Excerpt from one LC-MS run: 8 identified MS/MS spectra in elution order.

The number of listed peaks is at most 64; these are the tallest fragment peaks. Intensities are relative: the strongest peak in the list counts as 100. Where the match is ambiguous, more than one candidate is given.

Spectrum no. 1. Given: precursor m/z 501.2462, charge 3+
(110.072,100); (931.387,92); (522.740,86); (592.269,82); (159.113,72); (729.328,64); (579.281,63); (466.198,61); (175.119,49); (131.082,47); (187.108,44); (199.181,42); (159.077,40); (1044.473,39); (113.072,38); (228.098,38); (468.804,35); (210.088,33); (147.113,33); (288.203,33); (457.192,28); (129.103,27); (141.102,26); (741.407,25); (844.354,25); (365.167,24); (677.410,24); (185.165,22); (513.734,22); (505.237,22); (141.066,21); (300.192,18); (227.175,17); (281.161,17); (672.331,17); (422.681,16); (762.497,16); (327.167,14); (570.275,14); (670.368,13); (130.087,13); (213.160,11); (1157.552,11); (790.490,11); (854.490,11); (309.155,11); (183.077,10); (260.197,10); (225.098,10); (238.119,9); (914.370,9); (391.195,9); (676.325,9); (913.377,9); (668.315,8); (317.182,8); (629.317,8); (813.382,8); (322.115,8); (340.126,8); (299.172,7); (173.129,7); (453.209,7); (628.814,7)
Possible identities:
1) GTSVILSDHSNSER - confident, 99%
PTMs: none
Theoretical neutral mass: 1500.7168 Da
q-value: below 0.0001
Source protein: NIF3-like protein 1 (nif3l1, A0A8C4DXX1)
Taxon: Dicentrarchus labrax
Order not fixed by the main ion series: G1-T2, S12-E13
Peaks accounted for:
ion	m/z
y1	175.119
y3	391.195
y4	505.237
y5	592.269
y6	729.328
y6(2+)	365.167
y7	844.354
y7(2+)	422.681
y8	931.387
y8(2+)	466.198
y9	1044.473
y9(2+)	522.740
y10	1157.552
y10(2+)	579.281
y11(2+)	628.814
y12(2+)	672.331
b2	159.077
y8-18	913.377
y8-18(2+)	457.192
y9-18(2+)	513.734
y10-18(2+)	570.275
b2-18	141.066
b3-18	228.098
b4-18	327.167
a2	131.082
internal SV-28	159.113
internal VI-28	185.165
internal SV	187.108
internal IL-28	199.181
internal VI	213.160
internal HS	225.098
internal IL	227.175
internal SVI	300.192
internal SDH-18	322.115
internal SDH	340.126
internal LSDH	453.209
Imm-H	110.072
y11(2+) M+1	629.317

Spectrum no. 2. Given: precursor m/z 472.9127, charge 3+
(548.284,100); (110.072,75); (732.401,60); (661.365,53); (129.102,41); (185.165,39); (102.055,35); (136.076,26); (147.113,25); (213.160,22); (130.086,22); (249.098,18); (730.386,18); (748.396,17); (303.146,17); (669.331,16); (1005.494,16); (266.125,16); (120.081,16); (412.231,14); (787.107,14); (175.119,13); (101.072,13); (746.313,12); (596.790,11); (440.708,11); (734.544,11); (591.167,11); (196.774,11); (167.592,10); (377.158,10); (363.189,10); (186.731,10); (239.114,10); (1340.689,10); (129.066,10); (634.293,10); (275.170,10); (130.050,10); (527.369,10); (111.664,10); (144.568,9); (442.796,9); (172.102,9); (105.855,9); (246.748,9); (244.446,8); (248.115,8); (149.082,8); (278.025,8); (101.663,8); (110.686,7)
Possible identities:
1) YRLDLSEQHQK - confident, 99%
PTMs: none
Theoretical neutral mass: 1415.7157 Da
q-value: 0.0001
Source protein: Signal transducer and activator of transcription (LOC127373061, A0A8P4KMN0)
Taxon: Dicentrarchus labrax
Order not fixed by the main ion series: Y1-D4, E7-Q8
Peaks accounted for:
ion	m/z
y1	147.113
y2	275.170
y3	412.231
y5	669.331
b4	548.284
b5	661.365
b6	748.396
b8	1005.494
y1-18	129.102
y1-17	130.086
b2-17	303.146
b6-18	730.386
internal QH	266.125
Imm-Q	101.072
Imm-E	102.055
Imm-H	110.072
Imm-Y	136.076

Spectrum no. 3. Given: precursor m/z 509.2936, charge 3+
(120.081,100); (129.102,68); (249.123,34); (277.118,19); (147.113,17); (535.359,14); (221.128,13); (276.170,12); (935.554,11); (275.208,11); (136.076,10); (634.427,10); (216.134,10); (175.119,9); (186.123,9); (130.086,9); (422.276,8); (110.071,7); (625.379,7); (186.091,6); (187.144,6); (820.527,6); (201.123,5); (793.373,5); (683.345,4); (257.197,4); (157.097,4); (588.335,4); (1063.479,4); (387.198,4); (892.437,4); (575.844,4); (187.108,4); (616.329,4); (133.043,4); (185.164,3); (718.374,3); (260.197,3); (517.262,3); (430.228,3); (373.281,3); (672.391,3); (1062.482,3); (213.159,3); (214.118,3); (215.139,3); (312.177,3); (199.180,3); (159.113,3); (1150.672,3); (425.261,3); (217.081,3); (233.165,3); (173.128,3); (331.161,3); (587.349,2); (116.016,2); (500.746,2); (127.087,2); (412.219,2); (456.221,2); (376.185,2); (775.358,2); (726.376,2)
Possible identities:
1) FEVSKDSVVLFKK - confident, 99%
PTMs: none
Theoretical neutral mass: 1524.8552 Da
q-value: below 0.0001
Order not fixed by the main ion series: F1-E2, S4-K5
Peaks accounted for:
ion	m/z
y1	147.113
y2	275.208
y3	422.276
y4	535.359
y5	634.427
y7	820.527
y8	935.554
y10	1150.672
y10(2+)	575.844
y11(2+)	625.379
b2	277.118
b3	376.185
b7	793.373
b8	892.437
y1-18	129.102
y1-17	130.086
y2-18	257.197
b7-18	775.358
a2	249.123
internal VS-28	159.113
internal VL-28	185.164
internal VS	187.108
internal VL	213.159
internal SK	216.134
internal FK	276.170
internal SKD	331.161
internal VSKD	430.228
Imm-F	120.081

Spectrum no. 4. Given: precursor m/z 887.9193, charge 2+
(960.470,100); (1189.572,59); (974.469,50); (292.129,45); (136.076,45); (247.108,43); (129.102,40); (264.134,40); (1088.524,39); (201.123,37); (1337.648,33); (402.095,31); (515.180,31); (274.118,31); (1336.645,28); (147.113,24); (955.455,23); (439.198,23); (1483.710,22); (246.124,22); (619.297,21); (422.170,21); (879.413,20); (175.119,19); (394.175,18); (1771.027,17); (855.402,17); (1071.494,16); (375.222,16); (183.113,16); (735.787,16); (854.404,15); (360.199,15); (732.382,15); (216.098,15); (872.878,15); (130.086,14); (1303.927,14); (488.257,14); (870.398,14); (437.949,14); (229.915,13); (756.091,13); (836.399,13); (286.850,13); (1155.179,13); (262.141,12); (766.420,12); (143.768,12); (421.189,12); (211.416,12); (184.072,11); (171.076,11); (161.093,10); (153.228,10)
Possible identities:
1) QYFFTQGGNLMQQGR - confident, 99%
PTMs: none
Theoretical neutral mass: 1773.8257 Da
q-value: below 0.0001
Source protein: DCC-interacting protein 13-alpha (appl1, A0A8C4DD43)
Taxon: Dicentrarchus labrax
Order not fixed by the main ion series: Q1-Y2, G7-N9, Q13-G14
Peaks accounted for:
ion	m/z
y1	175.119
y3	360.199
y4	488.257
y5	619.297
y6	732.382
y9	960.470
y10	1088.524
y11	1189.572
y12	1336.645
y13	1483.710
b2	292.129
b3	439.198
y10-17	1071.494
b2-18	274.118
b3-18	421.189
b3-17	422.170
a2	264.134
parent-17(2+)	879.413
Imm-Y	136.076
y12 M+1	1337.648

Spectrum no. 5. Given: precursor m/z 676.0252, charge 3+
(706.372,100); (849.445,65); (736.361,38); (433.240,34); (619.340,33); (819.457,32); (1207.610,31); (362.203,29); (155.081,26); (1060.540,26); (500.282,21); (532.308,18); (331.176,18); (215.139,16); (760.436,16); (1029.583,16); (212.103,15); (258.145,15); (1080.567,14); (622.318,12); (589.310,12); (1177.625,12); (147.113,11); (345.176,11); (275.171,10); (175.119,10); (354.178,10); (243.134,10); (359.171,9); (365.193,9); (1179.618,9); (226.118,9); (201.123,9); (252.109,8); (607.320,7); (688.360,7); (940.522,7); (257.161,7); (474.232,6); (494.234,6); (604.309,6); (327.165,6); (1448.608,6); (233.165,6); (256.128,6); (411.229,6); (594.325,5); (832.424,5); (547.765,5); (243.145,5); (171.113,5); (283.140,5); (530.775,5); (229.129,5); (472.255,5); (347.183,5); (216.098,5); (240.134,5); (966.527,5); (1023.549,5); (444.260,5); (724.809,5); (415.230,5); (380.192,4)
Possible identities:
1) LEELHNLPGGFLSSVASQK - confident, 99%
PTMs: none
Theoretical neutral mass: 2025.0531 Da
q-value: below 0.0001
Source protein: AB hydrolase-1 domain-containing protein (ephx2, A0A8C4DTQ7)
Taxon: Dicentrarchus labrax
Order not fixed by the main ion series: L1-E2, E3-H5
Peaks accounted for:
ion	m/z
y1	147.113
y2	275.171
y3	362.203
y4	433.240
y5	532.308
y6	619.340
y7	706.372
y8	819.457
y9	966.527
y10	1023.549
y11	1080.567
y12	1177.625
y12(2+)	589.310
b2	243.134
b5	622.318
b6	736.361
b7	849.445
b10	1060.540
b10(2+)	530.775
b11	1207.610
b11(2+)	604.309
y2-18	257.161
y2-17	258.145
y3-17	345.176
y4-18	415.230
y7-18	688.360
b7-17	832.424
a2	215.139
a5	594.325
a11	1179.618
internal PG	155.081
internal VA	171.113
internal LS	201.123
internal PGG	212.103
internal SQ	216.098
internal HN	252.109
internal PGGF	359.171
internal LHN	365.193
internal ELH	380.192
internal PGGFL	472.255
internal ELHN	494.234

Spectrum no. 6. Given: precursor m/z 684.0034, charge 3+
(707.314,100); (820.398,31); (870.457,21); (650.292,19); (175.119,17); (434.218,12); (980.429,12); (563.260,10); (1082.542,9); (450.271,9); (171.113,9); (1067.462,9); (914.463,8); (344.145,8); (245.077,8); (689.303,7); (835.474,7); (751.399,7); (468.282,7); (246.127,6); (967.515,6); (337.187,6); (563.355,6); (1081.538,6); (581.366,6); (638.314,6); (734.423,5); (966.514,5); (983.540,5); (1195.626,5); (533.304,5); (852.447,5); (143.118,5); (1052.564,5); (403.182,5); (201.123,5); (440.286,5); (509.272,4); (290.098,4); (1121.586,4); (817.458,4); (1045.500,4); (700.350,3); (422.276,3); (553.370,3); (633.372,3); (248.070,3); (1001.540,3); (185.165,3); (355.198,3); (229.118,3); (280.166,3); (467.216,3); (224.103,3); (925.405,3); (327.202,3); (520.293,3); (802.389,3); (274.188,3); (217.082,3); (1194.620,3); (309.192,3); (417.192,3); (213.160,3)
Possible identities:
1) IGPSILSSDLSC(cam)LGSEC(cam)VR - confident, 99%
PTMs: carbamidomethylation on C12 and carbamidomethylation on C17
Theoretical neutral mass: 2048.9871 Da
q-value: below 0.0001
Source protein: Ribulose-phosphate 3-epimerase (rpe, A0A8C4P0E6)
Taxon: Dicentrarchus labrax
Order not fixed by the main ion series: I1-G2, P3-S4, S7-D9
Peaks accounted for:
ion	m/z
y1	175.119
y2	274.188
y3	434.218
y4	563.260
y5	650.292
y6	707.314
y7	820.398
y8	980.429
y9	1067.462
b2	171.113
b4	355.198
b5	468.282
b6	581.366
b9	870.457
b10	983.540
y3-17	417.192
y6-18	689.303
y7-18	802.389
b4-18	337.187
b5-18	450.271
b6-18	563.355
b9-18	852.447
b11-18	1052.564
a2	143.118
a4	327.202
a5	440.286
a6	553.370
internal SI	201.123
internal SE	217.082
internal DL	229.118
internal SC(cam)	248.070
internal SSD	290.098
internal LSSD	403.182

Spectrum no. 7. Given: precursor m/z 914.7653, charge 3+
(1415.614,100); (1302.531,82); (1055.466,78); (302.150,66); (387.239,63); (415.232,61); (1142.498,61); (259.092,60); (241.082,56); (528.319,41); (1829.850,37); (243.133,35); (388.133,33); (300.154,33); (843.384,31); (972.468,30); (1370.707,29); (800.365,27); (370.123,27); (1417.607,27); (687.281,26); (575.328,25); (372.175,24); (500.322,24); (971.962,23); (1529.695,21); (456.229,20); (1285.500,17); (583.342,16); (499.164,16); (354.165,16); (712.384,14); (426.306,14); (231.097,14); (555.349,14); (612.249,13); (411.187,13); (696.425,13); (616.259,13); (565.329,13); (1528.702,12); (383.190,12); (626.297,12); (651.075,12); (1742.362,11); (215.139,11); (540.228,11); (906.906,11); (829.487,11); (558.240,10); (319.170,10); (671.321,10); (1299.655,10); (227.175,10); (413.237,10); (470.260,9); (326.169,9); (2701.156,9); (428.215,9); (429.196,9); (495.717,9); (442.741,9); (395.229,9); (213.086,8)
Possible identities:
1) GIEEEEILPGFILC(cam)SPDNLC(cam)HSGR - confident, 99%
PTMs: carbamidomethylation on C14 and carbamidomethylation on C20
Theoretical neutral mass: 2741.2789 Da
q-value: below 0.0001
Source protein: G1 to S phase transition 1 (gspt1, A0A8C4F8E7)
Taxon: Dicentrarchus labrax
Order not fixed by the main ion series: G1-E3, P9-F11, P16-D17, N18-L19, S22-R24
Peaks accounted for:
ion	m/z
y3	319.170
y4	456.229
y5	616.259
y7	843.384
y9	1055.466
y10	1142.498
y11	1302.531
y12	1415.614
y13	1528.702
y16	1829.850
y17(2+)	971.962
b3	300.154
b4	429.196
b5	558.240
b6	687.281
b7	800.365
y3-17	302.150
y11-17	1285.500
y16-17(2+)	906.906
b4-18	411.187
b5-18	540.228
internal PD	213.086
internal IE-28	215.139
internal IL	227.175
internal EE-28	231.097
internal EE-18	241.082
internal IE	243.133
internal EE	259.092
internal IEE-18	354.165
internal EEE-18	370.123
internal IEE	372.175
internal EEE	388.133
internal LPGF	415.232
internal PGFIL	528.319
y17(2+) M+1	972.468
y13 M+1	1529.695

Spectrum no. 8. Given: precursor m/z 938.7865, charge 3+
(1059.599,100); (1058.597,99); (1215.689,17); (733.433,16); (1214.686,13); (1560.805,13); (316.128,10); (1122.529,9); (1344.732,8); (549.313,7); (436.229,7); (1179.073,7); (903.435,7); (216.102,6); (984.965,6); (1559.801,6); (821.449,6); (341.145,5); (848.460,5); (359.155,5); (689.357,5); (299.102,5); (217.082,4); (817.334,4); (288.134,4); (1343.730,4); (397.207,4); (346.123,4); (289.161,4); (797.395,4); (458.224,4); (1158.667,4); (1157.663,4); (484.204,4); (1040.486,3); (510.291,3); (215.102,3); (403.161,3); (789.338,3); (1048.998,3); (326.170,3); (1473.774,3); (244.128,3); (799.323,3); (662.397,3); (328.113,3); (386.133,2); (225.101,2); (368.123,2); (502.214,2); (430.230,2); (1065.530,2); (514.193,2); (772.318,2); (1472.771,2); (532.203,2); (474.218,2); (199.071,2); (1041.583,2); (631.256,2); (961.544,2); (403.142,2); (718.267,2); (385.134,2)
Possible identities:
1) DVSGVLFQYPDTDGRVEDFTALVDR - probable, 90%
PTMs: none
Theoretical neutral mass: 2813.3508 Da
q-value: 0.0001
Source protein: Glycine cleavage system P protein (gldc, A0A8C4I757)
Taxon: Dicentrarchus labrax
Order not fixed by the main ion series: D1-V2, S3-G4, P10-D11, T12-D13, G14-D18, F19-R25
Peaks accounted for:
ion	m/z
y7	821.449
y12(2+)	689.357
y14(2+)	797.395
y16(2+)	903.435
y17(2+)	984.965
y18(2+)	1048.998
y19(2+)	1122.529
y20(2+)	1179.073
b2	215.102
b4	359.155
b5	458.224
y18-17(2+)	1040.486
b4-18	341.145
a5	430.230

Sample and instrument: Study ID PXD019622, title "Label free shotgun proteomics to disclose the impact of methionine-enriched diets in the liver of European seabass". The origin of the sample is Dicentrarchus labrax. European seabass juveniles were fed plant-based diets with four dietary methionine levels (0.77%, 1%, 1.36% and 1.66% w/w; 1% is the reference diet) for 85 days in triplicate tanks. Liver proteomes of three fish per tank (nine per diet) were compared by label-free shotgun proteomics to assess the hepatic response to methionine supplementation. Proteins were cut into peptides with trypsin. For these measurements the instrument was Q Exactive.